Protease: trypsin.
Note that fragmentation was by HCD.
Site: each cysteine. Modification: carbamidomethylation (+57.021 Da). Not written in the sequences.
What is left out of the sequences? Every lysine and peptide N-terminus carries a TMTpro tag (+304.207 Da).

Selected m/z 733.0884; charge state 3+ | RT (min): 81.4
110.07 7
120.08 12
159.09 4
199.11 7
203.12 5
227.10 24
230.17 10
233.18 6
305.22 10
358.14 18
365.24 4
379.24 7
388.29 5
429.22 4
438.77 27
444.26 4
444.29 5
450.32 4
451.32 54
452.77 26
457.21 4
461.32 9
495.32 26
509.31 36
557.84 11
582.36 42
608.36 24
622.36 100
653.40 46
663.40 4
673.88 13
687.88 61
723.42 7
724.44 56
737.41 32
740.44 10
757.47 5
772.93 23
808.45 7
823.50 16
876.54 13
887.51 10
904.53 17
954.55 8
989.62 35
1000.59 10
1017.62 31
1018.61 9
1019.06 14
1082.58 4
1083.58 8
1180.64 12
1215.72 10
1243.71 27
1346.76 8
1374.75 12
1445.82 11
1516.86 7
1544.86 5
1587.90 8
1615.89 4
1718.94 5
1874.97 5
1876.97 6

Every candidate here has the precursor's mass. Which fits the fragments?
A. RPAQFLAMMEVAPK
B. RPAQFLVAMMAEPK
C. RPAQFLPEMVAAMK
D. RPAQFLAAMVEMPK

C fits best. Ion types: b and y; matched: 9 for A, 9 for B, 25 for C and 10 for D.

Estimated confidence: almost certain, 99%
Interpreted peaks: 120.08 = immonium F, 199.11 = int. PE-CO, 227.10 = int. PE, 305.22 = tag ion, 358.14 = int. PEM, 379.24 = b4²⁺, 444.26 = b5-NH3²⁺, 451.32 = y1, 452.77 = b5²⁺, 457.21 = int. PEMV, 461.32 = b1, 509.31 = b6²⁺, 557.84 = b7²⁺, 582.36 = y2, 622.36 = b8²⁺, 653.40 = y3, 687.88 = b9²⁺, 724.44 = y4, 737.41 = b10²⁺, 740.44 = b4-NH3, 757.47 = b4, 772.93 = b11²⁺, 808.45 = b12²⁺, 823.50 = y5, 876.54 = a5, 887.51 = b5-NH3, 904.53 = b5, 954.55 = y6, 989.62 = a6, 1000.59 = b6-NH3, 1017.62 = b6, 1083.58 = y7, 1180.64 = y8, 1215.72 = a8, 1243.71 = b8, 1346.76 = a9, 1374.75 = b9, 1516.86 = a11, 1544.86 = b11, 1587.90 = a12, 1615.89 = b12, 1718.94 = y13-H2O